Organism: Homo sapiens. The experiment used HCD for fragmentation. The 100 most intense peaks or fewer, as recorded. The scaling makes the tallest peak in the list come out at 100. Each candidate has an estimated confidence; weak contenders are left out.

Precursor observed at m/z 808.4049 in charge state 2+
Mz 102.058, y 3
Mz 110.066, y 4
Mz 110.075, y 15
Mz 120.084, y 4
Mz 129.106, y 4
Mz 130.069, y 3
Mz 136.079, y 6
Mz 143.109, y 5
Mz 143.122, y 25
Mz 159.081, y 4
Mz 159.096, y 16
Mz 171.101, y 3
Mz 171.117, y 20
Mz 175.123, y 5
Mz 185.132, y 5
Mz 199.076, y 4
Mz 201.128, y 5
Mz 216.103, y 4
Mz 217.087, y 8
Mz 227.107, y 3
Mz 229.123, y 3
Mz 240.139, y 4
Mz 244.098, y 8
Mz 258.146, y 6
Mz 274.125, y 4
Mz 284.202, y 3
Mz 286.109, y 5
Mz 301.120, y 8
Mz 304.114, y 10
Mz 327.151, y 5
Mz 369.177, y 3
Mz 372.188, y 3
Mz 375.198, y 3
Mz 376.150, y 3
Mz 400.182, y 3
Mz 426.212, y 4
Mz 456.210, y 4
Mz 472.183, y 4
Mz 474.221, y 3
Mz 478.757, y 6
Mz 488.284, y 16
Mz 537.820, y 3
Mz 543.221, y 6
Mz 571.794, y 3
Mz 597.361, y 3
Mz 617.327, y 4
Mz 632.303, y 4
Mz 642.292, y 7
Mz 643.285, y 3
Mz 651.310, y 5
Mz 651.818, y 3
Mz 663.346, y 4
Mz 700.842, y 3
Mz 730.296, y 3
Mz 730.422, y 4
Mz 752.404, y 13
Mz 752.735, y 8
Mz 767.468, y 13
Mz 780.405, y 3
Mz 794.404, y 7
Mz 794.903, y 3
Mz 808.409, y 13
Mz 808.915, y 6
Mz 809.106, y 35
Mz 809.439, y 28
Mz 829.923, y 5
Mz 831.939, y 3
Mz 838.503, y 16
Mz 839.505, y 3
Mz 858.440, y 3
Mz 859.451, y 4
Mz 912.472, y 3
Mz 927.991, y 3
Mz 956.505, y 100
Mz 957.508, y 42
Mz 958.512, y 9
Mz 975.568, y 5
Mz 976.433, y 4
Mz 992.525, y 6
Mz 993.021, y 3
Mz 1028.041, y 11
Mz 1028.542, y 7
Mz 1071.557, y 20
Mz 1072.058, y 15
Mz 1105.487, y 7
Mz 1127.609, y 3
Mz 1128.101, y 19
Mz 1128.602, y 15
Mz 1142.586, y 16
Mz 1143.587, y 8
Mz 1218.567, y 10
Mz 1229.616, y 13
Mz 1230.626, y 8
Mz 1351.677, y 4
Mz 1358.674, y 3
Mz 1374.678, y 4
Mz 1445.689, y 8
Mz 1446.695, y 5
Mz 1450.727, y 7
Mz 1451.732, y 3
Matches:
* AVSESWPELELAER (near certain, 99%)
Theoretical neutral mass: 1614.7890 Da
Precursor error: +3.9 ppm
Share of listed intensity explained: 36%
Bond coverage: 9 of 13
Taxon: Homo sapiens
Residues the ladder does not order: A1-V2, E8-L9, A12-R14
Peak annotations: 375.198 is y3+ +AER, 488.284 is y4+ +L, 617.327 is y5+ +E, 859.451 is y7+ +EL, 956.505 is y8+ +P, 478.757 is y8++, 1142.586 is y9+ +W, 571.794 is y9++, 1229.616 is y10+ +S, 1358.674 is y11+ +E, 1445.689 is y12+ +S, 258.146 is b3+ +AVS, 474.221 is b5+ +ES, 369.177 is b4-H2O+, 456.210 is b5-H2O+, 642.292 is b6-H2O+, 808.409 is precursor++, 304.114 is internal SES, 808.915 is precursor++ isotope, 957.508 is y8+ isotope, 958.512 is y8+ 2nd isotope, 1143.587 is y9+ isotope, 1230.626 is y10+ isotope, 1446.695 is y12+ isotope